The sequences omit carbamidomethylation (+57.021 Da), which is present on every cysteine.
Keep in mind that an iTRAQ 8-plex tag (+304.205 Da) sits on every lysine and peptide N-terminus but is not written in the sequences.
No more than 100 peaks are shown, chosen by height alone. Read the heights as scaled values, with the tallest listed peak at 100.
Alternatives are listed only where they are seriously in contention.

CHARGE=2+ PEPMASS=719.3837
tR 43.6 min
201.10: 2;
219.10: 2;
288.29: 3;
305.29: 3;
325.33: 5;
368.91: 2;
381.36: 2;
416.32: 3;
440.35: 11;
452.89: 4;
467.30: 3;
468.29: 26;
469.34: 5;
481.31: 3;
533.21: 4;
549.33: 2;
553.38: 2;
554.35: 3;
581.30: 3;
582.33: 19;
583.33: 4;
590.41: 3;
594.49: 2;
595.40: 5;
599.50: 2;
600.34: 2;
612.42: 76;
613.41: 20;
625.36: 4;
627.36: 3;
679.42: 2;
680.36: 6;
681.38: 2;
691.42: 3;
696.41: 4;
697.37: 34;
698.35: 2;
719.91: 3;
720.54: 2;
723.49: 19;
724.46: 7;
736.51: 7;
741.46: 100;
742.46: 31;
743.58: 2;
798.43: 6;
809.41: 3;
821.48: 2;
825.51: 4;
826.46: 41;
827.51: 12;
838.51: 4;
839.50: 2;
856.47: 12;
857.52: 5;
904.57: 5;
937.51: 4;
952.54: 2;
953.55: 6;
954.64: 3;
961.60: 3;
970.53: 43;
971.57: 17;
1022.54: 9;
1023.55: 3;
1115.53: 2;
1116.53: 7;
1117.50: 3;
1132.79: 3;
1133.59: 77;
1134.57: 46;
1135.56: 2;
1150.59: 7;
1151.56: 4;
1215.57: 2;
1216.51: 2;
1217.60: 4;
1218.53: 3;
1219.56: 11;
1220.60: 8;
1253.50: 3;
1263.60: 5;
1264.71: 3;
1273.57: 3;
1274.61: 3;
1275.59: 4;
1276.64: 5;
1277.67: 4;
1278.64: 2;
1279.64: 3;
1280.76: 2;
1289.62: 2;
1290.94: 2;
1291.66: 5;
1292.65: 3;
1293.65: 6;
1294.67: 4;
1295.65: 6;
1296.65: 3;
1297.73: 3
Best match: YNDEPVQIR - 99%
Intensity explained: 76%
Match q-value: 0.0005
Fragment annotation: 288.29 [y2]; 416.32 [y3]; 612.42 [y5]; 741.46 [y6]; 856.47 [y7]; 970.53 [y8]; 468.29 [b1]; 582.33 [b2]; 697.37 [b3]; 826.46 [b4]; 1022.54 [b6]; 1150.59 [b7]; 1263.60 [b8]; 595.40 [y5-NH3]; 723.49 [y6-H2O]; 838.51 [y7-H2O]; 952.54 [y8-H2O]; 953.55 [y8-NH3]; 679.42 [b3-H2O]; 680.36 [b3-NH3]; 809.41 [b4-NH3]; 1133.59 [b7-NH3]; 440.35 [a1]; 554.35 [a2]; 798.43 [a4]; 469.34 [b1 M+1]; 583.33 [b2 M+1]; 613.41 [y5 M+1]; 681.38 [b3-NH3 M+1]; 698.35 [b3 M+1]; 742.46 [y6 M+1]; 827.51 [b4 M+1]; 857.52 [y7 M+1]; 954.64 [y8-NH3 M+1]; 971.57 [y8 M+1]; 1023.55 [b6 M+1]; 1134.57 [b7-NH3 M+1]; 1151.56 [b7 M+1]; 1264.71 [b8 M+1]

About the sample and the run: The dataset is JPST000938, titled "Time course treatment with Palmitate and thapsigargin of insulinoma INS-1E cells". Taxon: Rattus rattus. Sample conditions: material: INS-1E insulinoma cells; strain: INS-1E. The digestion used trypsin. Measured on LTQ Orbitrap Velos (CID). Fragment masses are of low resolution, good to about 0.5 m/z.